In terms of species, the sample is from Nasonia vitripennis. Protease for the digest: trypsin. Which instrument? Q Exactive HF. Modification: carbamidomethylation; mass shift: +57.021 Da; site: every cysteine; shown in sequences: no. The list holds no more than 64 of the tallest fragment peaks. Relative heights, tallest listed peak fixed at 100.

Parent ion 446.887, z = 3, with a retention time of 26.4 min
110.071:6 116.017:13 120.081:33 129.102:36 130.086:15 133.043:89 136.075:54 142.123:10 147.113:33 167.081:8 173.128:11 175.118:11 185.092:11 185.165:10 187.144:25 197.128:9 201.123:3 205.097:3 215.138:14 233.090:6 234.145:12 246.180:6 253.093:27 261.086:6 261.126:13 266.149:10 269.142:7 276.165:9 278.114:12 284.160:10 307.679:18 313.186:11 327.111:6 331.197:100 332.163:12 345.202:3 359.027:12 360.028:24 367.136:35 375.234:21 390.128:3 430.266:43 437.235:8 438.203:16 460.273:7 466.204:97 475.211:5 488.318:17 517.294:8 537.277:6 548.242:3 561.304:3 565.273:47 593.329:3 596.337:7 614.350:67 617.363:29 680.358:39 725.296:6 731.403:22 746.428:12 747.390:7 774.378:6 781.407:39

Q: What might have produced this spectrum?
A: {"DHNVVCPSVPSK": 0.99}

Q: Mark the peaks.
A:
imm H: 110.071
y1-H2O: 129.102
y1-NH3: 130.086
imm C(cam): 133.043
y1: 147.113
int PS-H2O: 167.081
int PS: 185.092
int VP: 197.128
y2: 234.145
b2: 253.093
int PSV-H2O: 266.149
int PSV: 284.160
y6(2+): 307.679
y3-H2O: 313.186
y3: 331.197
b3: 367.136
y4: 430.266
b4: 466.204
y5: 517.294
a5: 537.277
b5-NH3: 548.242
b5: 565.273
y6-H2O: 596.337
y6: 614.350
b6: 725.296
y7: 774.378
Looks chimeric with: YNELVTR, charge 2, m/z 447.73; its peaks: y1 175.118, y2 276.165, b2 278.114, y3 375.234, y4 488.318, y5 617.363, y6 731.403